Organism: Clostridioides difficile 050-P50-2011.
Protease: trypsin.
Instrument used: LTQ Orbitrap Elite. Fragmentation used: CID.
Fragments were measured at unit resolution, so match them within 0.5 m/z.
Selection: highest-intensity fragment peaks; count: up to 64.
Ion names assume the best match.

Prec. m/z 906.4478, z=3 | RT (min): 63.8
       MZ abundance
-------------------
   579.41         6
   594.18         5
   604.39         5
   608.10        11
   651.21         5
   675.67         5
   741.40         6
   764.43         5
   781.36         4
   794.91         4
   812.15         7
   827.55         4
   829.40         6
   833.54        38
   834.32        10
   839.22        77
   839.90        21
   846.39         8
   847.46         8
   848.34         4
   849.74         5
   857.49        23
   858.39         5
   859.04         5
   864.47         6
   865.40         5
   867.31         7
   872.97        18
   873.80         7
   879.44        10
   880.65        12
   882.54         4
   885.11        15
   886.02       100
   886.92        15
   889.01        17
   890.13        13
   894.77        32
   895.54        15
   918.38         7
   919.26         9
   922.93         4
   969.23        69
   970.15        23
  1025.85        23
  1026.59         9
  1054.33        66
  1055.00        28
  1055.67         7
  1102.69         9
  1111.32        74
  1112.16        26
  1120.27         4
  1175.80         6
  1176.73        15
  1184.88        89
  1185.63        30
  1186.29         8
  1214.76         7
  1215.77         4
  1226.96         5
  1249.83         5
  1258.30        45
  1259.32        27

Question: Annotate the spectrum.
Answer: 594.18 b5-NH3; 604.39 y5; 608.10 y11++; 651.21 b6-NH3; 781.36 b7; 839.22 y23+++; 846.39 y15++; 857.49 y8; 858.39 y8 iso1; 864.47 b8-H2O; 872.97 y24+++; 882.54 b8; 918.38 y17++; 969.23 y18++; 1025.85 y19++; 1026.59 b10 or y9-NH3; 1054.33 y20++; 1111.32 y21++; 1184.88 y22++; 1214.76 y11; 1215.77 y11 iso1; 1258.30 y23++

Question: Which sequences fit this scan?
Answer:
1. TTM(ox)FNGLTGSSQYVGNWPGVTVEKK, firm, 99%

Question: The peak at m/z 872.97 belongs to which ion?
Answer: The signal at m/z 872.97 corresponds to y24+++, namely the last 24 residues (TMFNGLTGSSQYVGNWPGVTVEKK), charge 3+.

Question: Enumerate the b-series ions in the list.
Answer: b7 and b8.

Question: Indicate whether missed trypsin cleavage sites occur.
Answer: Number missed: 1, directly after K24.